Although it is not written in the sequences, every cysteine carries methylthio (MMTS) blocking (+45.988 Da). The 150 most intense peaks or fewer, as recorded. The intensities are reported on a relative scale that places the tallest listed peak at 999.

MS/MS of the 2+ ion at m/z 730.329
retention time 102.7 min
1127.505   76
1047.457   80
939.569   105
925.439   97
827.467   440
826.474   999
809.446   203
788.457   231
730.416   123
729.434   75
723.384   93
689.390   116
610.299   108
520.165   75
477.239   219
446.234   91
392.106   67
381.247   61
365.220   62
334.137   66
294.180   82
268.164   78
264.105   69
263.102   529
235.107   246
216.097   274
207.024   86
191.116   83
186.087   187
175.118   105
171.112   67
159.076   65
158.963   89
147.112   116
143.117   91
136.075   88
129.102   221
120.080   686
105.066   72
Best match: FDANSSDINMAFK, secure, 99%
Modified residues: none; Elemental formula: C63H94N16O22S; Share of listed intensity explained: 36%; Backbone bonds with an ion: 8 of 12; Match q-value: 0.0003
Annotation:
120.08 → imm. F
263.10 → b2
235.11 → a2
129.10 → y1-H2O
147.11 → y1
610.30 → y5
925.44 → y8
723.38 → y6
294.18 → y2
264.11 → b2 M+1
334.14 → b3
365.22 → y3
Probably co-isolated: GCGQQIPGLINNAK [z=2] - b2 207.02, b4 392.11, y4 446.23, b5 520.17, y8 826.47

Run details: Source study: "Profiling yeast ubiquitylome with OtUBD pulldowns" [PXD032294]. The origin of the sample is Saccharomyces cerevisiae. Proteins were subjected to digestion with trypsin. The data come from Q Exactive.